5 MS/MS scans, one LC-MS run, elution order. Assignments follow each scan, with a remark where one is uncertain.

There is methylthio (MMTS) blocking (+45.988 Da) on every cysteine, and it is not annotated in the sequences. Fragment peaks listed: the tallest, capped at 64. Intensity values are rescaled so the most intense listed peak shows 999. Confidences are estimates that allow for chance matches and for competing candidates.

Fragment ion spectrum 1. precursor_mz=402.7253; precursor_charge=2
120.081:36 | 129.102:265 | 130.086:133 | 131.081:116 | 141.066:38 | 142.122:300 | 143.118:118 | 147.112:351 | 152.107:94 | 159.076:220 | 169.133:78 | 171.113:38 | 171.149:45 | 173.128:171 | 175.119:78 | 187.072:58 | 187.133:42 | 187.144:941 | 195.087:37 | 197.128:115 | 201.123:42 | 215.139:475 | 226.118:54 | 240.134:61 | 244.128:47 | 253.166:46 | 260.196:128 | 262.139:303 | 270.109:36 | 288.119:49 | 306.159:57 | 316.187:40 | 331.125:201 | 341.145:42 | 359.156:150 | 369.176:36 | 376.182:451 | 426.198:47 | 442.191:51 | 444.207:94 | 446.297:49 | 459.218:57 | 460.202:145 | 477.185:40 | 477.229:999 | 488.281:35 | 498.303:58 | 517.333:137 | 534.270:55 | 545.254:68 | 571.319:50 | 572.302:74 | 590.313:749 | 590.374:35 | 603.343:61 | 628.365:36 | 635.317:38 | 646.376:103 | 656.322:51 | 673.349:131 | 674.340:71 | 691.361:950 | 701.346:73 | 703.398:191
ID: TGEASVLK [95%]
Error: -3.5 ppm
Measured neutral mass: 803.436 Da
Residues the ladder does not order: S5-V6
Annotation: 129.10 (y1-H2O); 130.09 (y1-NH3); 131.08 (a2); 141.07 (b2-H2O); 147.11 (y1); 159.08 (b2); 215.14 (y4-NH3^2); 260.20 (y2); 270.11 (b3-H2O); 288.12 (b3); 341.15 (b4-H2O); 359.16 (b4); 446.30 (y4); 517.33 (y5); 545.25 (b6); 628.37 (y6-H2O); 646.38 (y6); 703.40 (y7)
Looks chimeric with: ITITNDK/2 at m/z 402.73, with 262.14 (y2); 376.18 (y3); 477.23 (y4); 590.31 (y5); 691.36 (y6)

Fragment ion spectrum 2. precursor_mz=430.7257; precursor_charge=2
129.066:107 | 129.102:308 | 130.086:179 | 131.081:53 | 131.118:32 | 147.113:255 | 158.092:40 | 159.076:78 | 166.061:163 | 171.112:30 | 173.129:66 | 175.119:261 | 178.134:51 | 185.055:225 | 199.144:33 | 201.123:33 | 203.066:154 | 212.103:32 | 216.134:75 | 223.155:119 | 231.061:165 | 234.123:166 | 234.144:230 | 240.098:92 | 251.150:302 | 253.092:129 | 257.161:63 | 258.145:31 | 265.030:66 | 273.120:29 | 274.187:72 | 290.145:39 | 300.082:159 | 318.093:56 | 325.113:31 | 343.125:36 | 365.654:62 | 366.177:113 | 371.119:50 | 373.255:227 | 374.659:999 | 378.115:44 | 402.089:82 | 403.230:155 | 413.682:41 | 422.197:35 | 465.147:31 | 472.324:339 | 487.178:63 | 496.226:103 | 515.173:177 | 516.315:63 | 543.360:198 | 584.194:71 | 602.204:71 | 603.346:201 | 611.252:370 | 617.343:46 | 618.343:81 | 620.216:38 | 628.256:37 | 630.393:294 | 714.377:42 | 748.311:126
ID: DDSAVVVR [98%]
Error: -3.6 ppm
Measured neutral mass: 859.437 Da
Residues the ladder does not order: none
Annotation: 158.09 (y1-NH3); 175.12 (y1); 203.07 (a2); 231.06 (b2); 257.16 (y2-NH3); 258.15 (int. SAV); 274.19 (y2); 300.08 (b3-H2O); 318.09 (b3); 371.12 (b4-H2O); 373.26 (y3); 472.32 (y4); 543.36 (y5); 630.39 (y6)
Looks chimeric with: LHDCLSK/2 at m/z 431.20, with 147.11 (y1); 234.14 (y2); 251.15 (b2); 366.18 (b3); 496.23 (y4); 515.17 (b4); 611.25 (y5); 628.26 (b5); 748.31 (y6)

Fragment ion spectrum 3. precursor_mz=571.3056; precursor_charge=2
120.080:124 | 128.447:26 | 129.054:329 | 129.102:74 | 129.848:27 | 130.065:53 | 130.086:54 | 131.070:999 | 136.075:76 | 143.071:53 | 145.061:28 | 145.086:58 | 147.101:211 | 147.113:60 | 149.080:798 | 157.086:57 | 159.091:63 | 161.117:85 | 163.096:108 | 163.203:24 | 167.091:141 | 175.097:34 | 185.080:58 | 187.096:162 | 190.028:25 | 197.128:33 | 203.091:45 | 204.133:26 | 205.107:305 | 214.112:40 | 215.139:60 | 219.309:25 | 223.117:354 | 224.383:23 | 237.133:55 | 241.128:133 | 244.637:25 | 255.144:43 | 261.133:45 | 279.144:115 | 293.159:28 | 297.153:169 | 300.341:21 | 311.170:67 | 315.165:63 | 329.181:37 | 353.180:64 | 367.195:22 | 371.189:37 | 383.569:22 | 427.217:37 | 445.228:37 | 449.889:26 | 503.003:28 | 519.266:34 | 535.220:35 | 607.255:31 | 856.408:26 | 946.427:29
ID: unknown
Measured neutral mass: 1140.597 Da

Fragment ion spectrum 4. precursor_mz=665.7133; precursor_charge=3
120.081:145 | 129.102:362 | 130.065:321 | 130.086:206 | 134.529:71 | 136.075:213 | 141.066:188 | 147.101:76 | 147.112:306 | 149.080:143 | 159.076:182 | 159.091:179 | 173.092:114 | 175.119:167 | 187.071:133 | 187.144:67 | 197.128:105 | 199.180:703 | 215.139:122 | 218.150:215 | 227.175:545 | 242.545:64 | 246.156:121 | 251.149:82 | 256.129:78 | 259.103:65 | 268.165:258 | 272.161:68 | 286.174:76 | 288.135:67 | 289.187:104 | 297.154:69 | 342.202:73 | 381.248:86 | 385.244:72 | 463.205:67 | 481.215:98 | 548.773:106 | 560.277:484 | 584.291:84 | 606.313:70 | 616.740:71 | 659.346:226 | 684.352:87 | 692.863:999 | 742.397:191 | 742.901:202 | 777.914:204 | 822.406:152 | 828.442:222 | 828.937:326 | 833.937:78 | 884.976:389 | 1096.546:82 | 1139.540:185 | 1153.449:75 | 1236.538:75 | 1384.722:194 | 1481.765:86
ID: LLLTAVPPRPSFGEVEAAK [90%]
Error: -1.0 ppm
From protein: Uncharacterized protein (AXG93_1200s1160, A0A176WK65)
Measured neutral mass: 1994.118 Da
Residues the ladder does not order: P7-E16
Annotation: 120.08 (immonium F); 129.10 (y1-H2O); 130.09 (y1-NH3); 147.11 (y1); 159.08 (int. GE-CO); 173.09 (int. TA); 187.07 (int. GE); 187.14 (int. LT-CO); 197.13 (int. VP); 199.18 (a2); 215.14 (int. LT); 218.15 (y2); 227.18 (b2); 268.17 (int. AVP); 272.16 (y3-NH3); 286.17 (int. LTA); 289.19 (y3); 385.24 (int. LTAV); 684.35 (y13-NH3^2); 692.86 (y13^2); 742.40 (y14^2); 742.90 (y14^2 M+1); 777.91 (y15^2); 828.44 (y16^2); 828.94 (y16^2 M+1); 884.98 (y17^2); 1384.72 (y13)

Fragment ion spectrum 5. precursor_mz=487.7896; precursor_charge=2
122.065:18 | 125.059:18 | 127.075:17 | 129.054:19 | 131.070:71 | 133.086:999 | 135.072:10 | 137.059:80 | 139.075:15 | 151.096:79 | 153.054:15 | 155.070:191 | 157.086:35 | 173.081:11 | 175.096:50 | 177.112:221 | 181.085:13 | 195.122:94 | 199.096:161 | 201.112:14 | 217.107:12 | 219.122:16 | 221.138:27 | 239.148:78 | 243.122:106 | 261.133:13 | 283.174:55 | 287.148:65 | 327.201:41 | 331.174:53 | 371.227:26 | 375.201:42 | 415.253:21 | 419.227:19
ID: no reliable match
Measured neutral mass: 973.565 Da

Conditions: Sample species: Marchantia polymorpha. The peptides come from proteins digested with trypsin. Data were collected with HCD fragmentation on Orbitrap Exploris 480.